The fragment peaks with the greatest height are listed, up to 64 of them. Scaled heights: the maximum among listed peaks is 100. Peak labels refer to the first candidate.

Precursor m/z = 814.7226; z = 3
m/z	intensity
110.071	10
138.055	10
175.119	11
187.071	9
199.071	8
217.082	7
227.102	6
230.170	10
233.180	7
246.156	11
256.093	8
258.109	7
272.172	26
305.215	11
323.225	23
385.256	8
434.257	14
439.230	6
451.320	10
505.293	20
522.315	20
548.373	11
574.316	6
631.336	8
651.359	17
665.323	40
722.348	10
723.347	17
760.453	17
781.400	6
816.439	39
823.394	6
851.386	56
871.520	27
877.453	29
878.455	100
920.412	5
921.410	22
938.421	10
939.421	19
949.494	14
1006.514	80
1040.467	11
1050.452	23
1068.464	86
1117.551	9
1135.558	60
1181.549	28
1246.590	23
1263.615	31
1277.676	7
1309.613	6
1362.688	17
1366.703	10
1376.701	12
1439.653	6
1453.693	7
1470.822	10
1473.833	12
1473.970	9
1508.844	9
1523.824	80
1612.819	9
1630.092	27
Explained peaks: [(110.071, "immonium H"), (175.119, "y1"), (258.109, "int EGA"), (272.172, "y2"), (305.215, "intact tag"), (385.256, "y3"), (434.257, "b1"), (439.230, "y7++"), (505.293, "b2"), (522.315, "y4"), (651.359, "y5"), (665.323, "b3"), (722.348, "b4"), (823.394, "a5"), (851.386, "b5"), (877.453, "y7"), (920.412, "b6-H2O"), (938.421, "b6")]
Leading candidate: [TMTpro]-EAC[Carbamidomethyl]GESELQEGAPEEHLPR (very high, 99%)
Modified residues: a TMTpro tag on the N-terminus and carbamidomethylation on C3; Chemical formula: C95[13C]7H161N27[15N]2O38S; Calculated monoisotopic mass: 2441.1454 Da; Precursor error: +0.3 ppm; Backbone bonds with an ion: 12 of 18; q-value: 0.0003; Precursor neutral mass: 2441.146 Da

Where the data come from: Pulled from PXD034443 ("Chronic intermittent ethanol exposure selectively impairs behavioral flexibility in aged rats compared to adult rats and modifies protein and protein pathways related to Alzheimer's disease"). The sample comes from Rattus norvegicus. Sample details: material: hippocampus; time: aged (70 weeks old at start); tmt mix: ethanol gavage and water gavage rats; fraction: 22. The sample was digested using trypsin. Acquisition was done on Q Exactive HF.